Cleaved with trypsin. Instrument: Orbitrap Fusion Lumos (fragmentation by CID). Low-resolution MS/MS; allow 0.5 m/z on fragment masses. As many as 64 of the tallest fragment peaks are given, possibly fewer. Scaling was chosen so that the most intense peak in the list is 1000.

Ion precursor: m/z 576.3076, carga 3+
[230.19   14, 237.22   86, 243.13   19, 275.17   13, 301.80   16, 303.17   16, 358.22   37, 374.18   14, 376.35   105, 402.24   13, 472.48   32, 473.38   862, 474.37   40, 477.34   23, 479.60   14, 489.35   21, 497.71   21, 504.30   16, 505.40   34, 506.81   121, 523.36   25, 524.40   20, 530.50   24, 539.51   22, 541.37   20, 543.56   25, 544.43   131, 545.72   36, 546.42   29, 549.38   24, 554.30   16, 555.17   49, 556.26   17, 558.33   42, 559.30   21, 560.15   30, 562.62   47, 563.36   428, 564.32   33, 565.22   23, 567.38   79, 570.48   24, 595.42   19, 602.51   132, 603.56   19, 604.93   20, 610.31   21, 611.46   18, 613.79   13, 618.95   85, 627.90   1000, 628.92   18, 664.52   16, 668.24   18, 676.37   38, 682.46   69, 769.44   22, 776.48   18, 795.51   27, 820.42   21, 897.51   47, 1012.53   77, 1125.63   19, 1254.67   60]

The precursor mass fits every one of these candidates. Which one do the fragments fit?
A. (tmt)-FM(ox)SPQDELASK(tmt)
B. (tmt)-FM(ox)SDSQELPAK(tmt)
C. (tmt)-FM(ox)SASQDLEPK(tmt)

Option C.

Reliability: 99%
Fragment annotation: [(237.22, "y2^2"), (376.35, "y1"), (473.38, "y2"), (474.37, "y2 13C"), (506.81, "b7^2"), (523.36, "y7^2"), (563.36, "b8^2"), (602.51, "y3 or y9^2"), (618.95, "b9-H2O^2"), (627.90, "b9^2"), (682.46, "b4"), (769.44, "b5"), (897.51, "b6"), (1012.53, "b7"), (1125.63, "b8"), (1254.67, "b9")]